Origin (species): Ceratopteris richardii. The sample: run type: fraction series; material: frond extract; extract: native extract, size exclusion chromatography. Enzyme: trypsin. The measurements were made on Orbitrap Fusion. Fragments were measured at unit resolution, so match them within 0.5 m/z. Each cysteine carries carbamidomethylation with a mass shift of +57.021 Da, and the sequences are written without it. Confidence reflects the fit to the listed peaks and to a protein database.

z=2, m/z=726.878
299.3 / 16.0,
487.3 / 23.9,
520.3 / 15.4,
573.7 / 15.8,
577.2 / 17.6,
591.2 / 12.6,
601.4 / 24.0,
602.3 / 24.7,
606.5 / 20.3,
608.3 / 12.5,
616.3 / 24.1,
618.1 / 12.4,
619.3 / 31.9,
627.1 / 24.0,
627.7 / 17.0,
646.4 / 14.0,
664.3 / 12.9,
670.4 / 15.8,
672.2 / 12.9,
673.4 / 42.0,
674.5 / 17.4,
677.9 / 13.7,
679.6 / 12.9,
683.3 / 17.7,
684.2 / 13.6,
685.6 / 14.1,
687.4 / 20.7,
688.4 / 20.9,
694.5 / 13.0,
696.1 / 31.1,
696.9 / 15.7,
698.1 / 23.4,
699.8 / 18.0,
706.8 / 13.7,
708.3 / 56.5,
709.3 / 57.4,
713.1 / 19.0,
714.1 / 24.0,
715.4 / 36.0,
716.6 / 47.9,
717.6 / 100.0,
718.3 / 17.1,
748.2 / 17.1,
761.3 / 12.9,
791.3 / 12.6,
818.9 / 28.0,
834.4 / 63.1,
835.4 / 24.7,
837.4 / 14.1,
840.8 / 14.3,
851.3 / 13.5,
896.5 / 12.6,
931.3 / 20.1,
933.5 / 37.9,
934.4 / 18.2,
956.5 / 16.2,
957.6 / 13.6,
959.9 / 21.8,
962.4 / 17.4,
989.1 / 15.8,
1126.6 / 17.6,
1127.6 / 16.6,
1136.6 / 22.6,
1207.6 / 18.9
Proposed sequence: DGSFLVFAEGIAAR (very strong)
PTMs: none; Share of listed intensity explained: 29%; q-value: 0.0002; Protein match: Strictosidine synthase conserved region domain-containing protein (KP509_08G044100, A0A8T2UFY0); Residues: 249-262; Organism: Ceratopteris richardii
Fragment ions: {"parent-H2O²⁺": 717.6, "y8": 834.4, "y9": 933.5, "b6": 619.3, "y8 13C": 835.4, "y6": 616.3, "y5": 487.3, "b11": 1136.6, "y7": 687.4, "b12": 1207.6, "y9 13C": 934.4, "b5": 520.3, "b8": 837.4}